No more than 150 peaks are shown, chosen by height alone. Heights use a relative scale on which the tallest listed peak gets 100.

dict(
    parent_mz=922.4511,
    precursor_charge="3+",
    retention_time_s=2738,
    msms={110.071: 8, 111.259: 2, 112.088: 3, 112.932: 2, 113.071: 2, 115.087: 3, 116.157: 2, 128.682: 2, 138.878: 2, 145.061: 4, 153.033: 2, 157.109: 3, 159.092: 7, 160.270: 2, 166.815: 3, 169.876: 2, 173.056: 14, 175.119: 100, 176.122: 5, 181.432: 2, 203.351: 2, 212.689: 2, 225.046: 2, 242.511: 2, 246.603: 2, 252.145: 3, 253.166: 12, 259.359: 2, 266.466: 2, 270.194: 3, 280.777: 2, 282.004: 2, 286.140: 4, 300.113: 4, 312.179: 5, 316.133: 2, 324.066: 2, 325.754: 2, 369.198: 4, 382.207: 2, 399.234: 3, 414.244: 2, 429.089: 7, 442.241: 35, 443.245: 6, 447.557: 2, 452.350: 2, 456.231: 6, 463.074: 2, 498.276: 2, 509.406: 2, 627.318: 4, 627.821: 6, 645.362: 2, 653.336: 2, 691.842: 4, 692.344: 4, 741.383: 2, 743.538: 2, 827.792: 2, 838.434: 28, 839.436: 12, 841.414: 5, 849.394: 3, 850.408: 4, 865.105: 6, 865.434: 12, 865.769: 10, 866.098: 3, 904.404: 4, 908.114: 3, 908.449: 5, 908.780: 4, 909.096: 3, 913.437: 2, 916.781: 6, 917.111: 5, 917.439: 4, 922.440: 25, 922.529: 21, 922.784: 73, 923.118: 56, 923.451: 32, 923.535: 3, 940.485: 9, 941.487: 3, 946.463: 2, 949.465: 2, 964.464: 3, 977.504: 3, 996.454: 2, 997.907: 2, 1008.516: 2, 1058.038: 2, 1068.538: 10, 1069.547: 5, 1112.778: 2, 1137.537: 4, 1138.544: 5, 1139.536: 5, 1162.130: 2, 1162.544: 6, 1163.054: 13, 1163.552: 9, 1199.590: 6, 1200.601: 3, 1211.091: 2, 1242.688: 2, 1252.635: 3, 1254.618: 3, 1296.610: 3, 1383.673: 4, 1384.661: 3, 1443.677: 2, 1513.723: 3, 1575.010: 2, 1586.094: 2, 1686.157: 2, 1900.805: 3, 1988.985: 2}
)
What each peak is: Imm-H at 110.07, Imm-R-NH3 at 112.09, a(1) at 145.06, y(1)-H2O at 157.11, Imm-W at 159.09, b(1) at 173.06, y(1) at 175.12, y(1) M+1 at 176.12, int. IR at 270.19, b(2) at 286.14, y(2) at 312.18, y(3) at 369.20, a(3) at 414.24, b(3) at 442.24, b(3) M+1 at 443.25, y(4) at 456.23, y(10) 2+ at 627.32, b(10) 2+ at 627.82, b(5) at 653.34, y(11) 2+ at 691.84, b(11) 2+ at 692.34, y(6) at 741.38, y(7) at 838.43, y(7) M+1 at 839.44, b(7) at 841.41, y(13) 2+ at 849.39, y(21) 3+ at 865.11, y(21) 3+ M+1 at 865.43, y(21) 3+ M+2 at 865.77, y(21) 3+ M+3 at 866.10, y(14) 2+ at 913.44, precursor-NH3 3+ at 916.78, precursor-NH3 3+ M+1 at 917.11, precursor-NH3 3+ M+2 at 917.44, b(8) at 940.49, b(8) M+1 at 941.49, b(15) 2+ at 964.46, y(8)-NH3 at 977.50, b(9) at 1068.54, b(9) M+1 at 1069.55, y(9)-NH3 at 1137.54, y(9)-NH3 M+1 at 1138.54, y(19) 2+ at 1162.54, y(19) 2+ M+1 at 1163.05, y(19) 2+ M+2 at 1163.55, b(10) at 1254.62, b(11) at 1383.67
Leading candidate: [+43.0058]-EIRPNSTVQWEEVC[+57.0215]RPWVSGHR
Reliability: very strong, 99%
Monoisotopic mass: 2764.3252 Da; Precursor mass error: +2.3 ppm; Intensity explained: 51%; Cleavages seen: 16 of 21; Source protein: Coagulation factor XIII A chain (F13A1, P00488); Organism: Homo sapiens; Observed mass: 2764.331 Da

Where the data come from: Sampled organism(s): Homo sapiens. Conditions of this sample: clinical group: histologically normal; time: adult; material: platelets; extract: basic reversed-phase peptide fractionation; method: basic reversed-phase fractionation, LTQ Orbitrap Velos; fraction: 24. Digest: trypsin. Ions fragmented via HCD.